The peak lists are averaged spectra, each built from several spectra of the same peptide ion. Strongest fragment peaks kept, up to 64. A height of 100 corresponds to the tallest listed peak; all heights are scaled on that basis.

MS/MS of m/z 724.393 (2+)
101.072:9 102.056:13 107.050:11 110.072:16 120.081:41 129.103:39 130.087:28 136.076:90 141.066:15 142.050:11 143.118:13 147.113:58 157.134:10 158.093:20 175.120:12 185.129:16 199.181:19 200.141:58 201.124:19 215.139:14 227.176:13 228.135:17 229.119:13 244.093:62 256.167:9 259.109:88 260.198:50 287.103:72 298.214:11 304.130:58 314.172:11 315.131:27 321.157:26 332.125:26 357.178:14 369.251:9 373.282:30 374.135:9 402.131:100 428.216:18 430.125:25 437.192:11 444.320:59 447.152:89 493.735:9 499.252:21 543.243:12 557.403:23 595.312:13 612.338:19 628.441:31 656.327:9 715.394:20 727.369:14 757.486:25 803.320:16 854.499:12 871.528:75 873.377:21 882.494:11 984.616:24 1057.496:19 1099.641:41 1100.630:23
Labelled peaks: y(1) 147.11 | y(2) 260.20 | y(3) 373.28 | y(4) 444.32 | y(5) 557.40 | y(6) 628.44 | y(7) 757.49 | y(8) 871.53 | y(9) 984.62 | y(10) 1099.64 | y(1)-H2O 129.10 | y(1)-NH3 130.09 | y(8)-NH3 854.50 | b(2)-NH3 332.13 | b(3)-NH3 447.15 | b(6)-NH3 803.32 | b(7)-H2O 873.38 | b(9)-H2O 1057.50 | a(1) 158.09 | a(2) 321.16 | precursor-H2O²⁺ 715.39 | internal AI-CO 157.13 | internal AI 185.13 | internal LL-CO 199.18 | internal IN-CO 200.14 | internal DI-CO 201.12 | internal LL 227.18 | internal IN 228.14 | internal DI 229.12 | internal NE 244.09 | internal AIA 256.17 | internal IAL 298.21 | internal EAI 314.17 | internal NEA 315.13 | internal INE 357.18 | internal AIAL 369.25 | internal INEA 428.22 | immonium Q 101.07 | immonium E 102.06 | immonium Y 136.08 | y(10) 13C 1100.63
Shortlist: {"[Carbamidomethyl]-QYDINEAIALLK": "98%"}
PTMs: carbamidomethylation on the N-terminus
Molecular formula: C65H106N16O21
Calculated monoisotopic mass: 1446.7718 Da
Protein: Large ribosomal subunit protein uL1 (rplA, P0A7L0)
Position in protein: 20-31
Order taken from the database: Q1-Y2

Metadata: Sample organism: Escherichia coli. Fragmentation type: HCD.